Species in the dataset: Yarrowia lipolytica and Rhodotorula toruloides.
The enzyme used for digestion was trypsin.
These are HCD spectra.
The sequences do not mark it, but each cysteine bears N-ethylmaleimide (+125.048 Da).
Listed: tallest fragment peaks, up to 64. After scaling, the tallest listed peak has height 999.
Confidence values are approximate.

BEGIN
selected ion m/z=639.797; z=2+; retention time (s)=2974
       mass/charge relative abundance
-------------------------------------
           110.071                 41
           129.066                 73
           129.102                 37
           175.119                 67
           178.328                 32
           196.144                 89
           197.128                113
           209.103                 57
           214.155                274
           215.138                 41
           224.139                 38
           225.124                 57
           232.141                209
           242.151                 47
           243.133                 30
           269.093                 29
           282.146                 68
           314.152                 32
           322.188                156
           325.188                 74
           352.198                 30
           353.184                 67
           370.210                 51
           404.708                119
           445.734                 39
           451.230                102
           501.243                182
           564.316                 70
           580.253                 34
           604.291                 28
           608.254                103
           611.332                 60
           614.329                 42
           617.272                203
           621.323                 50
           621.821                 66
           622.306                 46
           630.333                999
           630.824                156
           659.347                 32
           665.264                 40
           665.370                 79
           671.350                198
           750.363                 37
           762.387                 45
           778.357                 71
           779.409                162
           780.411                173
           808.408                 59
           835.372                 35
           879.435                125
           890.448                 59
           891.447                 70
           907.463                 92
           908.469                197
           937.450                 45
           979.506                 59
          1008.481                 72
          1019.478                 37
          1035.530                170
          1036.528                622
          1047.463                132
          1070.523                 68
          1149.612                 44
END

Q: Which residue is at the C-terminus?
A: It is arginine (R).

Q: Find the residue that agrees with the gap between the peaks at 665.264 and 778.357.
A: That is a gap of 113.093, so it matches leucine or isoleucine (L/I) (residue mass 113.084).

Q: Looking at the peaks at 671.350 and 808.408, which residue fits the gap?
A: A difference of 137.058 is observed; it matches histidine (H), residue mass 137.059.

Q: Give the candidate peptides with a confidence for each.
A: CLEHGLGPDGR (prob. 0.99)

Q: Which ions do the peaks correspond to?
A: 110.071: imm. H, 175.119: y1, 232.141: y2, 314.152: a2, 325.188: internal-GLGP, 404.708: y8 2+, 501.243: y5, 580.253: a4, 608.254: b4, 614.329: y6, 665.264: b5, 671.350: y7, 750.363: a6, 778.357: b6, 808.408: y8, 835.372: b7, 937.450: y9, 1047.463: b9